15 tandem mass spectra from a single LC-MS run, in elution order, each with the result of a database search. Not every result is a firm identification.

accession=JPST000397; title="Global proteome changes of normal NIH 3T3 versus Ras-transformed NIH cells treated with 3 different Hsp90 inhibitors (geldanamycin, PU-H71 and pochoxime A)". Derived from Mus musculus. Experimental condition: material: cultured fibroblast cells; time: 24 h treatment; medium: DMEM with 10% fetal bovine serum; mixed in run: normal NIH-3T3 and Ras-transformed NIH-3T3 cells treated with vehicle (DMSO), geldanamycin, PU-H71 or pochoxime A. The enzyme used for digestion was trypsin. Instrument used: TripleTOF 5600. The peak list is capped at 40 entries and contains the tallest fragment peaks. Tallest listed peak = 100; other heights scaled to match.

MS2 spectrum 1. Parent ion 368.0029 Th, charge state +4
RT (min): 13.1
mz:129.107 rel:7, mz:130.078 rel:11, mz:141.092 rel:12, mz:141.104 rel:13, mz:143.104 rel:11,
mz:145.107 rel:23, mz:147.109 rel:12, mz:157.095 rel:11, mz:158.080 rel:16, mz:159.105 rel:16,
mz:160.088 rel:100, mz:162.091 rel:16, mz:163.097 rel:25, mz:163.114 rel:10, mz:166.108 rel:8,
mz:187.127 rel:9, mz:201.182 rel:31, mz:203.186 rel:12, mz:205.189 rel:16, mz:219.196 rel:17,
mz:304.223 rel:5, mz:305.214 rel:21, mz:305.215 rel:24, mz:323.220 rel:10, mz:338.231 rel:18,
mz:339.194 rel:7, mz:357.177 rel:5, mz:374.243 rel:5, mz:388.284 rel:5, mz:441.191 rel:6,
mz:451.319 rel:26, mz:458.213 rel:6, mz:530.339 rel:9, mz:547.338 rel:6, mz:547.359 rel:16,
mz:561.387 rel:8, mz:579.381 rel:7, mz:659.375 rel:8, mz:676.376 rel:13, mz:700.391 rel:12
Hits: unassigned

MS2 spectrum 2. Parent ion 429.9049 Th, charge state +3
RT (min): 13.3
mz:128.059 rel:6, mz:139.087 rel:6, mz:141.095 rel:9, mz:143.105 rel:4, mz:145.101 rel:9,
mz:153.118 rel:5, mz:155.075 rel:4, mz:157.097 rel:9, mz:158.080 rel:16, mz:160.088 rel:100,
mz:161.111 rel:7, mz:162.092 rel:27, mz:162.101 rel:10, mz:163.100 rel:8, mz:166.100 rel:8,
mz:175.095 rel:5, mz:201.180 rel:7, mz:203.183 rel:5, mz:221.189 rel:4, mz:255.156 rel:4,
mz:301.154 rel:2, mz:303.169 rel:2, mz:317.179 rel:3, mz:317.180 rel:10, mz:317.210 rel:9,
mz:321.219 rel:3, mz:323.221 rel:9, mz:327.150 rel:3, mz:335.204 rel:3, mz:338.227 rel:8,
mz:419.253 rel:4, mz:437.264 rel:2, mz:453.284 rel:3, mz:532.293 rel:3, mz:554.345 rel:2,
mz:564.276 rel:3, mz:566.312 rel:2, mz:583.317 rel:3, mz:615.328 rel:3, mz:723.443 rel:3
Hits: no peptide assigned

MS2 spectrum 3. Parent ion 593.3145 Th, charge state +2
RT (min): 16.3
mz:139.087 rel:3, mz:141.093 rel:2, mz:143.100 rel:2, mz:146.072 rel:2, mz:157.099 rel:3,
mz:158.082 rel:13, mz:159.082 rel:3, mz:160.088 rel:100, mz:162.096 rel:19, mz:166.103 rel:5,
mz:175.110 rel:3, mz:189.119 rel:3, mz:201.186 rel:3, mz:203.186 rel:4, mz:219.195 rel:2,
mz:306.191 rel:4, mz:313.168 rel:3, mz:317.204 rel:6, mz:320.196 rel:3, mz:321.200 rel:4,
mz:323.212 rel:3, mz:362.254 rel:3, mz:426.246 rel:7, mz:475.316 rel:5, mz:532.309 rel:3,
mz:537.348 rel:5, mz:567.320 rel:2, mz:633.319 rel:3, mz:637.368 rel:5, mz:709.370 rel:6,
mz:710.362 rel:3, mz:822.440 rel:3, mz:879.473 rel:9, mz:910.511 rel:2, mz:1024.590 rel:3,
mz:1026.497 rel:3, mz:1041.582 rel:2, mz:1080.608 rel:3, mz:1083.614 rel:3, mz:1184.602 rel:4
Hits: no confident match

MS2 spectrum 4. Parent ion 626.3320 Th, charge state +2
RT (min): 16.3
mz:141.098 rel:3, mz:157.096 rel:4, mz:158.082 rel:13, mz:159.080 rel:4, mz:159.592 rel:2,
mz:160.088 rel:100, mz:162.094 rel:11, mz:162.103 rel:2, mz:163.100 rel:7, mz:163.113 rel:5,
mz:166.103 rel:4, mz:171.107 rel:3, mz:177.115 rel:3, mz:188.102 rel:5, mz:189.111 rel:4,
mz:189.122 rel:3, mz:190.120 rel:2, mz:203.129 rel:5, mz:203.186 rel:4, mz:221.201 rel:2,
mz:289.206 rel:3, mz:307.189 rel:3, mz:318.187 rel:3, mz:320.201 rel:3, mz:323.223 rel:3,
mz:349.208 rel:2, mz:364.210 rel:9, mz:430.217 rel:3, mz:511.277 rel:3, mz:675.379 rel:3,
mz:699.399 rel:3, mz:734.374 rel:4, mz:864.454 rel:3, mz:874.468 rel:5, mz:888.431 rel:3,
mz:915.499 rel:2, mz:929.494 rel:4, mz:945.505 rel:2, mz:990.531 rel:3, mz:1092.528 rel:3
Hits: none found

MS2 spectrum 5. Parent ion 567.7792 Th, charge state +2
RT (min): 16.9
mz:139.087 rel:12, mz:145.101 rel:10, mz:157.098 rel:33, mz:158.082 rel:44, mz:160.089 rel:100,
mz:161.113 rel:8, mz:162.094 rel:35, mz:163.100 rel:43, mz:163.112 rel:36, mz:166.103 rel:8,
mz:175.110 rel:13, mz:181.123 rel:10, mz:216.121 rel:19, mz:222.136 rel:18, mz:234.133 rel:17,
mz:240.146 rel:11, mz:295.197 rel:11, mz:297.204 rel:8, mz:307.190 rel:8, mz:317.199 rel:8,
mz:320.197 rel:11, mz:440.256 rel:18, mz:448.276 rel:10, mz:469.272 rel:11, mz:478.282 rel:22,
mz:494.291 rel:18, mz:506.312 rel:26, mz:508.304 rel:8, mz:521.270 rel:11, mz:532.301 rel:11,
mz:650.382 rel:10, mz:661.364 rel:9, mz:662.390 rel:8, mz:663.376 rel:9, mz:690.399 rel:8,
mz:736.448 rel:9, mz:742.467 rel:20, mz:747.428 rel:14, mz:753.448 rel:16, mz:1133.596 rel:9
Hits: none found

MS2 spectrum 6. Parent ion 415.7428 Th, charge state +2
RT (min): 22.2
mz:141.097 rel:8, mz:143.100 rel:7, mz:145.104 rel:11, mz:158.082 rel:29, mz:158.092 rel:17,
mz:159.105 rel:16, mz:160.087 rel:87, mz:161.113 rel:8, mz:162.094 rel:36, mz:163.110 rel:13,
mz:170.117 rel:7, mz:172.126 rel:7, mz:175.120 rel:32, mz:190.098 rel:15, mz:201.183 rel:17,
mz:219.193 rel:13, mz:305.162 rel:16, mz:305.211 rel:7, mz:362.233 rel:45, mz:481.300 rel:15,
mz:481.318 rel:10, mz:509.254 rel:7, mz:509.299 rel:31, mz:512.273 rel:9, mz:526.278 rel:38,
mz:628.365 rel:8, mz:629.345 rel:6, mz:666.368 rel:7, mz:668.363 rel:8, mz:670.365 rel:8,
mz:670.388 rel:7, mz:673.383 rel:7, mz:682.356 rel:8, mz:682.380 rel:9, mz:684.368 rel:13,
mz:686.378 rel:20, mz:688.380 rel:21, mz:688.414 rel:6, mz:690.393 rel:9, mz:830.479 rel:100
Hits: unknown

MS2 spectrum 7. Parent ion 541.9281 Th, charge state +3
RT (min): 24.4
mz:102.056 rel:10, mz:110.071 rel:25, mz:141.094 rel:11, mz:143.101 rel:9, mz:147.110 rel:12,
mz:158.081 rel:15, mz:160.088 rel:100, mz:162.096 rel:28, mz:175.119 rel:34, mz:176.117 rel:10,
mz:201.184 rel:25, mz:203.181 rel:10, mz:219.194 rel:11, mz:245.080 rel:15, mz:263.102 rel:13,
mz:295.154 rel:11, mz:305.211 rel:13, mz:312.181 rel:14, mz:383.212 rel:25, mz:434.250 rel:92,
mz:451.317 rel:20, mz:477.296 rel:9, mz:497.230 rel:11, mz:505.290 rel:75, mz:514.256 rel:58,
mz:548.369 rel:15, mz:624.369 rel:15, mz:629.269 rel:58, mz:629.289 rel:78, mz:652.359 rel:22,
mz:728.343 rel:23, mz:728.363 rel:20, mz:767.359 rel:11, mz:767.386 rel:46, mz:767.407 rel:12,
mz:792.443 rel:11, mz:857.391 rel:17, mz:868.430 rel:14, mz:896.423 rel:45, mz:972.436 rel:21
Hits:
- [iTRAQ8plex]-EAFDEVDMAHR [secure]
Theoretical neutral mass: 1622.7666 Da
Bond coverage: 10 of 10
Ions assigned:
102.056,imm E
110.071,imm H
175.119,y1
263.102,internal-FD
295.154,y2-NH3
305.211,intact tag
312.181,y2
383.212,y3
434.250,b1
477.296,a2
497.230,y4-NH3
505.290,b2
514.256,y4
624.369,a3
629.289,y5
652.359,b3
728.343,y6
767.386,b4
857.391,y7
868.430,a5
896.423,b5
972.436,y8

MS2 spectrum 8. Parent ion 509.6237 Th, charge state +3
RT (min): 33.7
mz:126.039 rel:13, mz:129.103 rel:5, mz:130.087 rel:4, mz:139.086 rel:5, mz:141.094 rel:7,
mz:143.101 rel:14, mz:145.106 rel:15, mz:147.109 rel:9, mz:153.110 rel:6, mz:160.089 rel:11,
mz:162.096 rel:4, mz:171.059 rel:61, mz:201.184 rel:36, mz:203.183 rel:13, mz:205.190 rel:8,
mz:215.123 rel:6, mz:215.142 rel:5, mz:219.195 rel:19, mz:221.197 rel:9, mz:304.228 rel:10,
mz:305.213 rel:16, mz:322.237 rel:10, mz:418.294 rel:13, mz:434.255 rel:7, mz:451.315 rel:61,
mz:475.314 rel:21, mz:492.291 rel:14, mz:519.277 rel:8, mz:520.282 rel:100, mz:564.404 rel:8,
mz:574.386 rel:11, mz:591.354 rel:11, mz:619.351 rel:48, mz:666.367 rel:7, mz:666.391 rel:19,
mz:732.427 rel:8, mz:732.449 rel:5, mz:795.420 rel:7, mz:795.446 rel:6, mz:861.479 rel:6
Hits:
- [iTRAQ8plex]-LDAQENTK[iTRAQ8plex] [probable]
Theoretical neutral mass: 1525.8561 Da
Bond coverage: 3 of 7
Ions assigned:
305.213,intact tag
418.294,b1
451.315,y1
732.427,b4
795.446,y4

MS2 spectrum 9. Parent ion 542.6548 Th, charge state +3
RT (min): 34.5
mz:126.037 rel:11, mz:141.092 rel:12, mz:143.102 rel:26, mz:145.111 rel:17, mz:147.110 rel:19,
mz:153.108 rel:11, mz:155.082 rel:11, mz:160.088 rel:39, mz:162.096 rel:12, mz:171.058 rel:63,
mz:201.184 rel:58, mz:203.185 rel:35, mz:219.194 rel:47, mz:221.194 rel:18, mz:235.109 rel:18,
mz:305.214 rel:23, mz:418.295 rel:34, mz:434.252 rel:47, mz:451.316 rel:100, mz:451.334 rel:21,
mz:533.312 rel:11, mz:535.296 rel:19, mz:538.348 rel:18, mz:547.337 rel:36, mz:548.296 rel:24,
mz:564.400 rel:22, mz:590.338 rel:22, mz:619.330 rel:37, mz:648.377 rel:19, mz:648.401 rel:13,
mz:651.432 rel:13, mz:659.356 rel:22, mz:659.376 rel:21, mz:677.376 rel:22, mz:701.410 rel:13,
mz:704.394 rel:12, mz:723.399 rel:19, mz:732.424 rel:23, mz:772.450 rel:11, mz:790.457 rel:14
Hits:
- [iTRAQ8plex]-LETERELK[iTRAQ8plex] [favoured]
Ions assigned:
305.214,intact tag
418.295,b1
451.316,y1
547.337,b2
564.400,y2

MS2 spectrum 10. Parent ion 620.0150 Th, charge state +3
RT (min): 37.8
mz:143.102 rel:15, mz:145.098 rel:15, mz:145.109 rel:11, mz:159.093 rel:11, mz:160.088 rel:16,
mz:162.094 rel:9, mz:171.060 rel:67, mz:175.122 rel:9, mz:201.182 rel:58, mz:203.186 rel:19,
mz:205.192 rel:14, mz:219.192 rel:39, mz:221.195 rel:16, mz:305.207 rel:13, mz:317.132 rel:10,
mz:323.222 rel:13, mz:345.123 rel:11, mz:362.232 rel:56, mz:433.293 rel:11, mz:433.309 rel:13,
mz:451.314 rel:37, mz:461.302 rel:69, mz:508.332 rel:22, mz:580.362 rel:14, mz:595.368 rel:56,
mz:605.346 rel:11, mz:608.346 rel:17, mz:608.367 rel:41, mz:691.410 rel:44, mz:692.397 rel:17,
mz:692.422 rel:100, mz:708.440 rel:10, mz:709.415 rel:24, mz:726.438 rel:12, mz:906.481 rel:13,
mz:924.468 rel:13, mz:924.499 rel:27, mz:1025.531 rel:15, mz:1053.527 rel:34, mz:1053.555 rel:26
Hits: not identified

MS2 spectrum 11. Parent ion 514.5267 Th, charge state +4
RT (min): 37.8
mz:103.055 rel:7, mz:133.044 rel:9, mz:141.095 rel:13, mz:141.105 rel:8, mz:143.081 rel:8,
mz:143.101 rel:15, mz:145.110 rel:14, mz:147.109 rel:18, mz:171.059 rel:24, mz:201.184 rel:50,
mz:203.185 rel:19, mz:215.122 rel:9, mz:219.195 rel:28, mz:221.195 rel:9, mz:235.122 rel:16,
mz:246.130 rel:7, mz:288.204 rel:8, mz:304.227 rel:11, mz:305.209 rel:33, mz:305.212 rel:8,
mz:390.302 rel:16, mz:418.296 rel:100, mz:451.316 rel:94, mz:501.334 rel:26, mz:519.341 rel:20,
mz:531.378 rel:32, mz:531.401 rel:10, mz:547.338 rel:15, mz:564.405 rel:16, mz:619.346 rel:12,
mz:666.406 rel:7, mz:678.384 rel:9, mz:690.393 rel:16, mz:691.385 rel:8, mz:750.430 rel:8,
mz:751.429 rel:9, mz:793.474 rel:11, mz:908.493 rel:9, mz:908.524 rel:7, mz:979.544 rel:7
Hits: no confident match

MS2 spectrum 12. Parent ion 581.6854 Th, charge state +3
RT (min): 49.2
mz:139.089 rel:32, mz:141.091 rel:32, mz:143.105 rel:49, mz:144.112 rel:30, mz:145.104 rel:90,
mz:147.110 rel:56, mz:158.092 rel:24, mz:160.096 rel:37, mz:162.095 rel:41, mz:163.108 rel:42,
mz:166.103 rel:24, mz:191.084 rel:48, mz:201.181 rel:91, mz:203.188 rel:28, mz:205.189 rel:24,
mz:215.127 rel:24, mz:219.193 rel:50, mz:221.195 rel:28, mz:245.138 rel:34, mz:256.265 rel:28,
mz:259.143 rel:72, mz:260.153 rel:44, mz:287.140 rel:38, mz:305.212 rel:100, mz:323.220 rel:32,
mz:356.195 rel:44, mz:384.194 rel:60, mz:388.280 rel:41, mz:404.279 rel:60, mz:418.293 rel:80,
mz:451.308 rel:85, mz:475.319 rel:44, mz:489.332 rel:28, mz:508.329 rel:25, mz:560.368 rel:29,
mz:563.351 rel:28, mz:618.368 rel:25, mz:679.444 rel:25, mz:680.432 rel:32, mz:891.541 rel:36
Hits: unidentified

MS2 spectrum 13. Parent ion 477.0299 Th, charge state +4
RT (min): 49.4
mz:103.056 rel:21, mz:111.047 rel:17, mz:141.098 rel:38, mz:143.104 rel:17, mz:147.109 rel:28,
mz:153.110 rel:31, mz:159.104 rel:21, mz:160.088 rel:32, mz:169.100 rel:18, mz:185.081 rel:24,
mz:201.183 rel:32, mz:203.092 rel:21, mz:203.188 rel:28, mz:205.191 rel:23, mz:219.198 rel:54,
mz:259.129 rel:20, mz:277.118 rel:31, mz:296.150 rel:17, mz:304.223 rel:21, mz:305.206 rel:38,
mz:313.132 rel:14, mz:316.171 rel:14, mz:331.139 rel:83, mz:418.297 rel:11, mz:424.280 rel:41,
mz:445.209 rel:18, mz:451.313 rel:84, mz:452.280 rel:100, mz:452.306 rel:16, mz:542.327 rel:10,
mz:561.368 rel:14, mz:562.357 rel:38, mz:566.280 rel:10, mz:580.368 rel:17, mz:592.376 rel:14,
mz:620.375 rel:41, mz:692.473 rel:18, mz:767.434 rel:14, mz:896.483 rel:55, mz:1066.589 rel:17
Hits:
- [iTRAQ8plex]-FPAFELGFLQK[iTRAQ8plex] [secure]
Theoretical neutral mass: 1904.1021 Da
Bond coverage: 7 of 10
Ions assigned:
424.280,a1
445.209,internal-PAFE
451.313,y1
452.280,b1
561.368,y2-H2O
562.357,y2-NH3
592.376,a3
620.375,b3
692.473,y3
767.434,b4
896.483,b5
1066.589,b7

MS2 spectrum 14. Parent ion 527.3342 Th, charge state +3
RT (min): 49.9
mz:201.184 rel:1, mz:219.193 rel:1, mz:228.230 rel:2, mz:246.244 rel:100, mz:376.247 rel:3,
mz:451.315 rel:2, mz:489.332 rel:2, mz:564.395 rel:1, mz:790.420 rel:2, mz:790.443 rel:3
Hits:
- [iTRAQ8plex]-AIWDLILK[iTRAQ8plex] [probable]
Theoretical neutral mass: 1578.9959 Da
Bond coverage: 5 of 7
Ions assigned:
376.247,b1
451.315,y1
489.332,b2
564.395,y2
790.443,b4

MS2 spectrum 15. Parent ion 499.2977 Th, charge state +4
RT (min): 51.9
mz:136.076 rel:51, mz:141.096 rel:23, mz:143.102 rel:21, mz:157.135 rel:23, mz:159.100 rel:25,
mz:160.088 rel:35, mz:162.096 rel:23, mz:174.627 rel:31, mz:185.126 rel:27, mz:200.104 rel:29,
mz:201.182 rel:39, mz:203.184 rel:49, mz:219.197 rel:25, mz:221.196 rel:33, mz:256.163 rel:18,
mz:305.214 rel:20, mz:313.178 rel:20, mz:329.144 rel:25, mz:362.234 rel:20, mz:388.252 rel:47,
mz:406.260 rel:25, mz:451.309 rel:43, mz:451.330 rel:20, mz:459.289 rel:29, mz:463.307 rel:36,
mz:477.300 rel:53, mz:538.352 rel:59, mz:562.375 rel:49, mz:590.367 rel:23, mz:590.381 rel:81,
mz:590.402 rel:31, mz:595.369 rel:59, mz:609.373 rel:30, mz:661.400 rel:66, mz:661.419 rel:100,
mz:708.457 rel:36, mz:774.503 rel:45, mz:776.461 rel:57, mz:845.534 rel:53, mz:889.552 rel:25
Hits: unidentified
Several fragments fit a peptide of similar m/z: [iTRAQ8plex]-TALALAIAQELGSK[iTRAQ8plex] [z=4] - b2 477.300, y2 538.352, b3 590.381, y3 595.369, b4 661.419, y4 708.457, b5 774.503, b6 845.534